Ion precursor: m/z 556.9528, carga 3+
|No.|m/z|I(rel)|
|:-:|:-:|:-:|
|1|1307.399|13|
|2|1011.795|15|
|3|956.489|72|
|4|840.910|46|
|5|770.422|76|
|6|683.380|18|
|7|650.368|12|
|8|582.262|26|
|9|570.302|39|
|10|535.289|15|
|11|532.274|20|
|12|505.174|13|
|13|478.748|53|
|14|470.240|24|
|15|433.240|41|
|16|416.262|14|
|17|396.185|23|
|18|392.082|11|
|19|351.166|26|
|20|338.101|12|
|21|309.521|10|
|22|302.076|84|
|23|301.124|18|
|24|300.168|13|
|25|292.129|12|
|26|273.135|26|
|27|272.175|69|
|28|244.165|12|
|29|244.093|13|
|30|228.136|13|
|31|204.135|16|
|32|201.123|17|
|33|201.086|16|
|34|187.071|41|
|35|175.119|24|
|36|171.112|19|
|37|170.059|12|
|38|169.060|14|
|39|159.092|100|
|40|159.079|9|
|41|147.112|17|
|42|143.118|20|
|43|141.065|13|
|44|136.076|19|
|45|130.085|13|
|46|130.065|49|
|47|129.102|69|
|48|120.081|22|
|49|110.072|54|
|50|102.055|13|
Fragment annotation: a1 = 102.055, imm H = 110.072, y1-18 = 129.102, y1-17 = 130.085, int GL-28 = 143.118, y1 = 147.112, a2 = 159.079, imm W = 159.092, b2-18 = 169.060, int GL = 171.112, b2 = 187.071, int SL = 201.123, y2 = 204.135, int LN = 228.136, int WL-28 = 272.175, int WL = 300.168, b4-18 = 396.185, y4 = 433.240, y8-17(2+) = 470.240, y8(2+) = 478.748, y9(2+) = 535.289, y5 = 570.302, b5-18 = 582.262, y6 = 683.380, y7 = 770.422, y8 = 956.489
Proposed peptide: EGLNWLWSLHTQGK (99%)
Precursor error: -3.2 ppm
Intensity explained: 63%
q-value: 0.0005
Precursor neutral mass: 1667.837 Da

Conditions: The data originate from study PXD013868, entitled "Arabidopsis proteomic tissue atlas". The material is from Arabidopsis thaliana. enzyme=trypsin. Precursors were fragmented using HCD; instrument: Q Exactive HF.